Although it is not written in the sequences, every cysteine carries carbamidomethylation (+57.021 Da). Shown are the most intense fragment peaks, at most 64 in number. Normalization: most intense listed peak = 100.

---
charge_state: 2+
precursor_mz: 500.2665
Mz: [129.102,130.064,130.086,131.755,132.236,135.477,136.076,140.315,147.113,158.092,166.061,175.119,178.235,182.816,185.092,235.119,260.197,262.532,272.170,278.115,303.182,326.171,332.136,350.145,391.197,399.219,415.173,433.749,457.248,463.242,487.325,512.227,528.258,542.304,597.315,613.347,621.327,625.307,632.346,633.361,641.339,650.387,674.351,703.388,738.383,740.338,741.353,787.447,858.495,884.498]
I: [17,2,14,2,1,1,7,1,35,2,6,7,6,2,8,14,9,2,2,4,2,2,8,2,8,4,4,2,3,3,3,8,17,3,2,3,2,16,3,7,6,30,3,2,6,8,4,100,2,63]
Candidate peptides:
  DPHYNLLK - confident
Theoretical neutral mass: 998.5185 Da
Mass error: -0.1 ppm
Explained intensity: 82%
Backbone bonds with an ion: 6 of 7
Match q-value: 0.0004
Order taken from the database: N5-L6
Fragment matches:
ion	m/z
y6+	787.45
y7+	884.50
y1+	147.11
y5+	650.39
int HYNL	528.26
y1-H2O+	129.10
int PHYNL	625.31
int PH	235.12
y1-NH3+	130.09
y2+	260.20
int YNL	391.20
b3-H2O+	332.14
a2+	185.09
int PHYN	512.23
b6+	740.34
y5-NH3+	633.36
Y immonium	136.08
int HYN	415.17
int YN	278.12
y4+	487.33
b3+	350.15

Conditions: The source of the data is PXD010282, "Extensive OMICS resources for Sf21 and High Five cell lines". Organisms in this study: Spodoptera frugiperda and Trichoplusia ni. Recorded for this sample: strain: High Five; material: cells; extract: tryptic peptides, high pH reversed-phase prefractionated; method: MaxQuant Andromeda peak list, HCD FTMS. Enzyme: trypsin. Processing: isotope clusters collapsed and converted to charge 1; other peaks left as measured.